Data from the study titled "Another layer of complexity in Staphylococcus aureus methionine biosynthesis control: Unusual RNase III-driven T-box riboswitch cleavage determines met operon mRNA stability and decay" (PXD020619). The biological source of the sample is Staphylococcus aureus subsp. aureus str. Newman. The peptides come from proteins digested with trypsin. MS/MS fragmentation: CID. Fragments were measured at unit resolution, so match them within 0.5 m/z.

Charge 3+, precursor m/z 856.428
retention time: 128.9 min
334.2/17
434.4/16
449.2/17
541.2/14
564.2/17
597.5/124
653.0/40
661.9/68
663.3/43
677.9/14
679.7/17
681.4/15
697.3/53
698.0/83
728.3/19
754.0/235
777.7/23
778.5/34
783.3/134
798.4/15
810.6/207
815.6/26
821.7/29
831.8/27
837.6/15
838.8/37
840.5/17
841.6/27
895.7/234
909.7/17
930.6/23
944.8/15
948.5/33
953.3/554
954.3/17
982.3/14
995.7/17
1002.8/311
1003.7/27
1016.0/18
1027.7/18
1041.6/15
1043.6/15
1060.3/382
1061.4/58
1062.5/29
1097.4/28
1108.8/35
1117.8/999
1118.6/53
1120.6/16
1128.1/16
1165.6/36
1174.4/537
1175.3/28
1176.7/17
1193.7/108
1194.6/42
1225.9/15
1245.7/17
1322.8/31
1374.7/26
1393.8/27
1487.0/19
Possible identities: {"GYLDDVDGLIIAEPTGSGIYYAHK": "99%"}
Mods: none | Monoisotopic mass: 2566.2591 Da | Bonds covered: 12 of 23 | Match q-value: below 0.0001 | From protein: Probable succinyl-diaminopimelate desuccinylase (dapE, Q931I4) | Residues: 153-176 | Order not shown by the fragments: G1-Y2, G8-L9, P14-G16, S17-K24
What each peak is: 597.5 = y11++ or y17+++, 653.0 = y12-H2O++, 661.9 = y12++, 663.3 = b6, 697.3 = y13++, 754.0 = y14++, 783.3 = y22+++, 810.6 = y15++, 815.6 = b16++, 895.7 = y17++, 930.6 = b9-H2O, 948.5 = b9, 953.3 = y18++, 1002.8 = y19++, 1060.3 = y20++, 1108.8 = y21-H2O++, 1117.8 = y21++, 1174.4 = y22++, 1193.7 = y11, 1194.6 = y11 isotope, 1322.8 = y12, 1374.7 = b13, 1393.8 = y13